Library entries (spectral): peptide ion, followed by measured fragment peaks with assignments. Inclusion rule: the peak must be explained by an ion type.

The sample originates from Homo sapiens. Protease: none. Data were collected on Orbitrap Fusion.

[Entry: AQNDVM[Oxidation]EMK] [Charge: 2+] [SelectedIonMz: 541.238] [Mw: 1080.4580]
#m/z	intensité [%]	attribution
129.102	20	y1-H2O+
147.113	8	y1+
183.076	40	b2-NH3+
200.103	37	b2+
278.153	18	y2+
389.188	15	y3-H2O+
554.231	25	y4+
589.303	29	y5-CH4SO+
768.329	38	y6+
818.372	86	y7-CH4SO+
865.343	15	y7-NH3+
882.369	100	y7+
//
Match probability: 0.98

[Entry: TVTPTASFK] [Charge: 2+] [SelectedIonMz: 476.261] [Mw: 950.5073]
#m/z	intensité [%]	attribution
120.081	6	Imm-F
130.086	6	y1-NH3+
147.113	10	y1+
155.081	8	TA-H2O internal
171.113	7	TP-CO internal
173.092	19	TA internal
173.129	100	a2+
181.097	6	TP-H2O internal
199.108	8	TP internal
201.124	27	b2+
294.181	8	y2+
357.177	5	PTAS internal
381.213	15	y3+
452.250	14	y4+
535.288	5	y5-H2O+
553.299	17	y5+
650.351	65	y6+
733.392	7	y7-H2O+
751.400	40	y7+
//
Match probability: 0.99